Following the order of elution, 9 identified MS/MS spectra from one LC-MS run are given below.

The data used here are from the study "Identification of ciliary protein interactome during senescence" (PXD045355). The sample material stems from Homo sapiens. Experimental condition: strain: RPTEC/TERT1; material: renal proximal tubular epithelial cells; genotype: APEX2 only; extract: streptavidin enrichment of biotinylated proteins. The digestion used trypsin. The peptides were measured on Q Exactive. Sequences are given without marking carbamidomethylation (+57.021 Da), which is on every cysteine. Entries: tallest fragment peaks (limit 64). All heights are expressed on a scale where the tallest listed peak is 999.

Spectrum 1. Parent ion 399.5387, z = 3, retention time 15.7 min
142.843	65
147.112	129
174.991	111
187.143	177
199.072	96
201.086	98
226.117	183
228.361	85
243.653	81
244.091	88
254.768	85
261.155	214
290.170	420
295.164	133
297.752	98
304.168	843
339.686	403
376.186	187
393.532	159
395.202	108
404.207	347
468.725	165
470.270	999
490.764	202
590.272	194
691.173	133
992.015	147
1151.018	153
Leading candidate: RVVDHAEENK, probability 0.99
Calculated monoisotopic mass: 1195.5945 Da
Precursor error: -0.2 ppm
Explained intensity: 64%
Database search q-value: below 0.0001
Source protein: Rho GTPase-activating protein 29 (ARHGAP29, Q52LW3)
Location: 827-836
Residues whose order the peaks leave open: R1-D4
Peaks accounted for:
- 147.11: y1
- 261.16: y2
- 590.27: y5
- 470.27: b4
- 304.17: b5^2
- 339.69: b6^2
- 404.21: b7^2
- 468.73: b8^2
- 295.16: b5-18^2
- 395.20: b7-18^2
- 393.53: prec-18^3
- 201.09: int AE
- 244.09: int EN

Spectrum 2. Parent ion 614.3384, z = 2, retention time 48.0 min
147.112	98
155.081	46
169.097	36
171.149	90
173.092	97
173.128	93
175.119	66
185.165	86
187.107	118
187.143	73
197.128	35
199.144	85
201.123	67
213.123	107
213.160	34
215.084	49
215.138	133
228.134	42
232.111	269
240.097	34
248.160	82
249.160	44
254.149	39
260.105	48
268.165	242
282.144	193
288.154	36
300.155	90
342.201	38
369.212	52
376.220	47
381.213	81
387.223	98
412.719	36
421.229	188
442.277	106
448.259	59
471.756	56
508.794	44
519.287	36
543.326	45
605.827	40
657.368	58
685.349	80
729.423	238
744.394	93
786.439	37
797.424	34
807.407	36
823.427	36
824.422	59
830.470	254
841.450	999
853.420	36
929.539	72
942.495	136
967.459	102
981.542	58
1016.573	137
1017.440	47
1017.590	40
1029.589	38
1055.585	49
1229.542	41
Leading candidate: ATLTPSNTPLGR, probability 0.99
Calculated monoisotopic mass: 1226.6619 Da
Precursor error: +0.3 ppm
Explained intensity: 47%
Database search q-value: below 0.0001
Source protein: Paired box protein Pax-8 (PAX8, Q06710)
Location: 276-287
Residues whose order the peaks leave open: A1-T2, P9-G11
Peaks accounted for:
- 175.12: y1
- 442.28: y4
- 543.33: y5
- 657.37: y6
- 744.39: y7
- 841.45: y8
- 421.23: y8^2
- 942.50: y9
- 471.76: y9^2
- 1055.59: y10
- 173.09: b2
- 387.22: b4
- 685.35: b7
- 824.42: y8-17
- 412.72: y8-17^2
- 519.29: y10-18^2
- 155.08: b2-18
- 268.17: b3-18
- 369.21: b4-18
- 605.83: prec-17^2
- 187.14: int TL-28
- 197.13: int TL-18
- 215.14: int TL

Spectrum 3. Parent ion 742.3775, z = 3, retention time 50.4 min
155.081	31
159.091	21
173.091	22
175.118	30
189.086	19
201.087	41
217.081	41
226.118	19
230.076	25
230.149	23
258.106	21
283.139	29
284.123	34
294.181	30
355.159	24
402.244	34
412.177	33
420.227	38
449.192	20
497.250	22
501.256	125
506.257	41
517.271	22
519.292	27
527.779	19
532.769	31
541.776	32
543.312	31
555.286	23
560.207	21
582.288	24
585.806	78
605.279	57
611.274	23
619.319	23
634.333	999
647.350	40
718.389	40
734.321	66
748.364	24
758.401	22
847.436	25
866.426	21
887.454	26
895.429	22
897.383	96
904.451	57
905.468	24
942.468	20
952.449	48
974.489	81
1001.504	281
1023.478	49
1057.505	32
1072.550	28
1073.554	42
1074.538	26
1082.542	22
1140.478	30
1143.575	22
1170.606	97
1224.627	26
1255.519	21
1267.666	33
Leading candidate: AETKLPGQEGAAAPGEAGAVCLK, probability 0.99
Calculated monoisotopic mass: 2224.1158 Da
Precursor error: -2.3 ppm
Explained intensity: 31%
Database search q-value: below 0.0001
Source protein: G protein-regulated inducer of neurite outgrowth 1 (GPRIN1, Q7Z2K8)
Location: 638-660
Residues whose order the peaks leave open: A1-E2, T3-L5, P6-G10, G18-A19, C21-K23
Peaks accounted for:
- 420.23: y3
- 519.29: y4
- 647.35: y6
- 718.39: y7
- 847.44: y8
- 904.45: y9
- 1001.50: y10
- 501.26: y10^2
- 1072.55: y11
- 1143.58: y12
- 201.09: b2
- 543.31: b5
- 506.26: b10^2
- 1082.54: b11
- 541.78: b11^2
- 1224.63: b13
- 284.12: b3-18
- 497.25: b10-18^2
- 532.77: b11-18^2
- 173.09: a2
- 226.12: int APG
- 258.11: int EGA
- 283.14: int PGQ
- 355.16: int APGE

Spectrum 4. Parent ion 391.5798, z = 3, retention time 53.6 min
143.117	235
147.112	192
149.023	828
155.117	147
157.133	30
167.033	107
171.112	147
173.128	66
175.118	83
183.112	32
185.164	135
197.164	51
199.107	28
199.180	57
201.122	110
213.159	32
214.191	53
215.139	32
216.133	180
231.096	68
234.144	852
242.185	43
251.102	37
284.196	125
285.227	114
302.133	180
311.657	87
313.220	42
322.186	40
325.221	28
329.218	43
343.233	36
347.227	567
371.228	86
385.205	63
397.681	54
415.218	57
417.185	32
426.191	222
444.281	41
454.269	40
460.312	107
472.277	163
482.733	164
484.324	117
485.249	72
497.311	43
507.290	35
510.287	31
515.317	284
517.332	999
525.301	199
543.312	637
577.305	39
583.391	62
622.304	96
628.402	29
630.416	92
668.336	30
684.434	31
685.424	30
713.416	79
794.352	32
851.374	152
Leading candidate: KITEAIGIISK, probability 0.99
Calculated monoisotopic mass: 1171.7176 Da
Precursor error: -0.0 ppm
Explained intensity: 65%
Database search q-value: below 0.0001
Source protein: Condensin complex subunit 1 (NCAPD2, Q15021)
Location: 633-643
Residues whose order the peaks leave open: K1-I2
Peaks accounted for:
- 147.11: y1
- 234.14: y2
- 347.23: y3
- 460.31: y4
- 517.33: y5
- 630.42: y6
- 242.19: b2
- 343.23: b3
- 472.28: b4
- 543.31: b5
- 713.42: b7
- 216.13: y2-18
- 329.22: y3-18
- 325.22: b3-18
- 525.30: b5-18
- 214.19: a2
- 444.28: a4
- 515.32: a5
- 685.42: a7
- 143.12: int IG-28
- 171.11: int IG
- 173.13: int IS-28
- 183.11: int IS-18
- 201.12: int IS
- 215.14: int IT
- 231.10: int TE
- 284.20: int IGI
- 302.13: int TEA
- 371.23: int GIIS
- 415.22: int ITEA

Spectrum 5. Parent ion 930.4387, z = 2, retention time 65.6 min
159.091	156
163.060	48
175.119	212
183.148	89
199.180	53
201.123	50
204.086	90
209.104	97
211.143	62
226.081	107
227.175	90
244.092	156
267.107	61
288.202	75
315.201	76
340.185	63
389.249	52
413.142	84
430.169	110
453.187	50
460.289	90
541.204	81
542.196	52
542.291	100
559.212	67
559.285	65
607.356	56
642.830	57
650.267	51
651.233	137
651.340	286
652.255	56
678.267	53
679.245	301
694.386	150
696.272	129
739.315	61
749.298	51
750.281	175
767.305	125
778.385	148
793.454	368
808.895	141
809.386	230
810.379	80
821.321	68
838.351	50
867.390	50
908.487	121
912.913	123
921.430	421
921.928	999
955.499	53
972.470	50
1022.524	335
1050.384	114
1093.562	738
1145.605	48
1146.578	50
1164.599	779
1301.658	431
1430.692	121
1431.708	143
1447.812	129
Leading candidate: QDWEHAANDVSFATIR, probability 0.99
Calculated monoisotopic mass: 1858.8598 Da
Precursor error: +1.6 ppm
Explained intensity: 77%
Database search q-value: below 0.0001
Source protein: Signal transducer and activator of transcription 1-alpha/beta (STAT1, P42224)
Location: 41-56
Residues whose order the peaks leave open: Q1-D2
Peaks accounted for:
- 175.12: y1
- 288.20: y2
- 389.25: y3
- 460.29: y4
- 607.36: y5
- 694.39: y6
- 793.45: y7
- 908.49: y8
- 1022.52: y9
- 1093.56: y10
- 1164.60: y11
- 1301.66: y12
- 651.34: y12^2
- 1430.69: y13
- 808.90: y14^2
- 244.09: b2
- 430.17: b3
- 559.21: b4
- 696.27: b5
- 767.31: b6
- 838.35: b7
- 1146.58: y11-18
- 226.08: b2-18
- 413.14: b3-17
- 541.20: b4-18
- 678.27: b5-18
- 679.25: b5-17
- 749.30: b6-18
- 750.28: b6-17
- 821.32: b7-17
- 1050.38: b9-17
- 739.32: a6
- 921.43: prec-18^2
- 921.93: prec-17^2
- 209.10: int HA
- 267.11: int EH
- 453.19: int WEH
- 159.09: imm. W

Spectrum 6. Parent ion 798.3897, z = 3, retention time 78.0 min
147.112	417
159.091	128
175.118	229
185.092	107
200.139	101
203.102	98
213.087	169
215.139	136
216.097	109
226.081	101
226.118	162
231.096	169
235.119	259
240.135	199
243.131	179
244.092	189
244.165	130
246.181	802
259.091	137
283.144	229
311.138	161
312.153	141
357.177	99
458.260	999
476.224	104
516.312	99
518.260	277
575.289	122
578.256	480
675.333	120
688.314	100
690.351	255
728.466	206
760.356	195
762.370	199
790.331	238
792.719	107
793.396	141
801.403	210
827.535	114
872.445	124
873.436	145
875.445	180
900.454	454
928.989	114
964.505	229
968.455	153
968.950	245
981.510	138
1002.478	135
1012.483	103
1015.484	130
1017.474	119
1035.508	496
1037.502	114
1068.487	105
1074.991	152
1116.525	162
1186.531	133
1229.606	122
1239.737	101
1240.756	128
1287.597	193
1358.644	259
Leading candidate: KELEEMIENLEPHIDDPDVK, probability 0.99
Calculated monoisotopic mass: 2392.1468 Da
Precursor error: +0.2 ppm
Explained intensity: 45%
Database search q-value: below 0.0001
Source protein: Serine/threonine-protein phosphatase 4 regulatory subunit 1 (PPP4R1, Q8TF05)
Location: 505-524
Residues whose order the peaks leave open: K1-M6, P12-H13, P17-D18
Peaks accounted for:
- 147.11: y1
- 246.18: y2
- 458.26: y4
- 688.31: y6
- 801.40: y7
- 1035.51: y9
- 518.26: y9^2
- 760.36: b6
- 873.44: b7
- 1002.48: b8
- 1116.53: b9
- 1229.61: b10
- 1358.64: b11
- 968.46: b16^2
- 240.14: b2-18
- 792.72: prec-17^3
- 312.15: int PDV
- 357.18: int IEN
- 578.26: int PHIDD
- 968.95: b16^2 isotope

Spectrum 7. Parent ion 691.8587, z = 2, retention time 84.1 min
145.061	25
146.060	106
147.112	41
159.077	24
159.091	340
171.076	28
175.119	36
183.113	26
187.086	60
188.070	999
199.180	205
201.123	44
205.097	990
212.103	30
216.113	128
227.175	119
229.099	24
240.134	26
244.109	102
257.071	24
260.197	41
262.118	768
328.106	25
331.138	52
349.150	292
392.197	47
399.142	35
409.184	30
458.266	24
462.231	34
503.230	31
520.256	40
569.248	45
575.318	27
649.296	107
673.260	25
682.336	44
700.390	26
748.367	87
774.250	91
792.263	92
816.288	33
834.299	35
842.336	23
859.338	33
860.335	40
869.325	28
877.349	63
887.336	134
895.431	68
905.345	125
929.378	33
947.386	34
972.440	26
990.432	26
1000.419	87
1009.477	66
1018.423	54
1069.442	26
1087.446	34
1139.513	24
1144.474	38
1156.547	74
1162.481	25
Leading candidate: LLFNFVEQNMK, probability 0.90
Calculated monoisotopic mass: 1381.7064 Da
Precursor error: -2.6 ppm
Explained intensity: 14%
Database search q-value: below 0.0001
Source protein: Protein mono-ADP-ribosyltransferase PARP14 (PARP14, Q460N5)
Location: 660-670
Residues whose order the peaks leave open: N9-M10
Peaks accounted for:
- 147.11: y1
- 392.20: y3
- 520.26: y4
- 649.30: y5
- 748.37: y6
- 895.43: y7
- 1009.48: y8
- 1156.55: y9
- 227.18: b2
- 503.23: y4-17
- 1139.51: y9-17
- 199.18: a2

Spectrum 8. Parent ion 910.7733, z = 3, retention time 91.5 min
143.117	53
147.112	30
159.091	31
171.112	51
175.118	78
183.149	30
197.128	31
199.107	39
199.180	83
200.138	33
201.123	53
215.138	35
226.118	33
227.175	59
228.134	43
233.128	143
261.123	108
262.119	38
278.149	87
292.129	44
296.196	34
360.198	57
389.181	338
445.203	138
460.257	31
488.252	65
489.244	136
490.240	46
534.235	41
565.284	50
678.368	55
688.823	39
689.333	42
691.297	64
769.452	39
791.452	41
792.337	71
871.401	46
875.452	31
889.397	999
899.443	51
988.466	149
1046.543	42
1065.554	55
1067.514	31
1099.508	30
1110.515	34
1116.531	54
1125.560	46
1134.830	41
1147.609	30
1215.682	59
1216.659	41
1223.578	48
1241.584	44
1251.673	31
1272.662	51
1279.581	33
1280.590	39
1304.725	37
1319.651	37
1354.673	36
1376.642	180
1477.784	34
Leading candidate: LLSYMGLDFNSLPYQVPTSDEGGAR, probability 0.99
Calculated monoisotopic mass: 2729.3007 Da
Precursor error: -1.0 ppm
Explained intensity: 73%
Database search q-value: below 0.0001
Source protein: Calcium-binding and coiled-coil domain-containing protein 2 (CALCOCO2, Q13137)
Location: 345-369
Residues whose order the peaks leave open: S3-S11, S19-D20, G22-A24
Peaks accounted for:
- 175.12: y1
- 360.20: y4
- 489.24: y5
- 691.30: y7
- 792.34: y8
- 889.40: y9
- 445.20: y9^2
- 988.47: y10
- 1116.53: y11
- 1279.58: y12
- 1376.64: y13
- 688.82: y13^2
- 227.18: b2
- 1241.58: b11
- 1354.67: b12
- 1099.51: y11-17
- 296.20: b3-18
- 1223.58: b11-18
- 199.18: a2
- 143.12: int GL-28
- 171.11: int GL
- 197.13: int VP
- 199.11: int PT
- 200.14: int QV-28
- 201.12: int LS
- 228.13: int QV
- 233.13: int PY-28
- 261.12: int PY
- 262.12: int FN
- 292.13: int YQ
- 389.18: int PYQ
- 488.25: int PYQV
- 1280.59: y12 isotope

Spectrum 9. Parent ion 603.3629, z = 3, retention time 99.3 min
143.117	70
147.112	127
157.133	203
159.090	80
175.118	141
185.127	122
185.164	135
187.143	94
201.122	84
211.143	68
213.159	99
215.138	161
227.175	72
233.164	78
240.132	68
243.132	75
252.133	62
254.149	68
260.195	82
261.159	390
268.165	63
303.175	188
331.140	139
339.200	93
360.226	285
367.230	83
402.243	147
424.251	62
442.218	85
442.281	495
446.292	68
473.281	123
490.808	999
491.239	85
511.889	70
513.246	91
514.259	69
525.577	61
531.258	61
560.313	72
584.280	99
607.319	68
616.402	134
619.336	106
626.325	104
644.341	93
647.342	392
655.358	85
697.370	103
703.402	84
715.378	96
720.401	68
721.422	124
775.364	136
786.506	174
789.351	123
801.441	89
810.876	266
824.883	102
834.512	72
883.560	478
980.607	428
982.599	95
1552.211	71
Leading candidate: ALSLCVALPPGLAVSVLK, probability 0.99
Calculated monoisotopic mass: 1807.0641 Da
Precursor error: +1.5 ppm
Explained intensity: 52%
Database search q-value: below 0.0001
Source protein: MMS19 nucleotide excision repair protein homolog (MMS19, Q96T76)
Location: 115-132
Residues whose order the peaks leave open: A1-L2, S3-V6, G11-L12, A13-V14, S15-V16
Peaks accounted for:
- 147.11: y1
- 260.20: y2
- 446.29: y4
- 616.40: y6
- 786.51: y8
- 883.56: y9
- 442.28: y9^2
- 980.61: y10
- 490.81: y10^2
- 185.13: b2
- 644.34: b6
- 715.38: b7
- 215.14: y4-17^2
- 254.15: b3-18
- 367.23: b4-18
- 626.33: b6-18
- 697.37: b7-18
- 157.13: a2
- 185.16: int VL-28
- 201.12: int LS
- 211.14: int LP
- 213.16: int VL
- 252.13: int PPG
- 268.17: int PGL
- 331.14: int CVA
- 339.20: int PGLA